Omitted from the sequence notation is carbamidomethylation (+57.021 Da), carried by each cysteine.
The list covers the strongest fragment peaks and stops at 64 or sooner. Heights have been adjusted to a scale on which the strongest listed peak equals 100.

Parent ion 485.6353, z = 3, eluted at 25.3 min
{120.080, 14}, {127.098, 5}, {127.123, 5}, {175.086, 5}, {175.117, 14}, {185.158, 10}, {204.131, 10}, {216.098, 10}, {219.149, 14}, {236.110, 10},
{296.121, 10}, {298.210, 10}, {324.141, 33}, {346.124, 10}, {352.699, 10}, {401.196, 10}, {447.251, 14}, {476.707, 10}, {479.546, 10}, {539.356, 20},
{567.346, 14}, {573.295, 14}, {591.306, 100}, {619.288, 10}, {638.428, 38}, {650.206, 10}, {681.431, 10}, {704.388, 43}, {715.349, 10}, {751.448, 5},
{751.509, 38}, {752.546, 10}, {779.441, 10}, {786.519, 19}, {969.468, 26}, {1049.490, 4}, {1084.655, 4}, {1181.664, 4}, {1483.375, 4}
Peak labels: [(204.131, "y2 +GK"), (447.251, "y5 +SGV"), (591.306, "y7 +GS"), (704.388, "y8 +I"), (352.699, "y8²⁺"), (539.356, "b5"), (638.428, "b6 +V"), (751.509, "b7 +L"), (573.295, "y7-H2O")]
Possible peptides:
1) VIKPTVLIGSSGVGK (fairly confident)
Modifications: none | Chemical formula: C66H119N17O19 | Share of listed intensity explained: 48% | Cleavages seen: 6 of 14 | Residues the ladder does not order: V1-T5, G9-S10, S11-V13, G14-K15

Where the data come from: The biological source of the sample is Cicer arietinum. The protein sample was treated with trypsin for digestion. Run on TripleTOF 6600.